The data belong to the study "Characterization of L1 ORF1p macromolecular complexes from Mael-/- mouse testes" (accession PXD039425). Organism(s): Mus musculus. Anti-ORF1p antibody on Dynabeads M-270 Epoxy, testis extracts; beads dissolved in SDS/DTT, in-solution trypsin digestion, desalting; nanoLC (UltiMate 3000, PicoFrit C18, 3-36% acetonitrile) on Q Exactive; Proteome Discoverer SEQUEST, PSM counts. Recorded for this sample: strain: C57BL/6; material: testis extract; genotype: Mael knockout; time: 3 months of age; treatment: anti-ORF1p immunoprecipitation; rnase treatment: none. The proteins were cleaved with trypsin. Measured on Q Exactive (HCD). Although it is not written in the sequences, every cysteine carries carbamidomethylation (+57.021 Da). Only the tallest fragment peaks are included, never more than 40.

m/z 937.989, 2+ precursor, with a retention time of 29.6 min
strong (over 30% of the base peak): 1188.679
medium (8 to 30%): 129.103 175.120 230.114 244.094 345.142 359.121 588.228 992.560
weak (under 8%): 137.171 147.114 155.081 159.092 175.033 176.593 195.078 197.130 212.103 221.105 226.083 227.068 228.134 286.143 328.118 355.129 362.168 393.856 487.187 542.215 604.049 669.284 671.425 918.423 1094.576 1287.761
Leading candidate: TQDQDVPVTGYGQVVLR - highly likely, 90%
Modifications: none; Explained intensity: 71%; Bonds covered: 7 of 16; Residues whose order the peaks leave open: T1-Q2, Q4-D5, P7-V8, T9-Y11, G12-L16
Fragment assignments: 1188.679 (y11), 230.114 (b2), 359.121 (internal DQD), 992.560 (y9), 244.094 (internal QD), 345.142 (b3), 175.120 (y1), 588.228 (b5), 1287.761 (y12), 197.130 (internal VP), 671.425 (y6), 669.284 (b6-18), 212.103 (b2-18), 228.134 (internal QV), 328.118 (b3-17)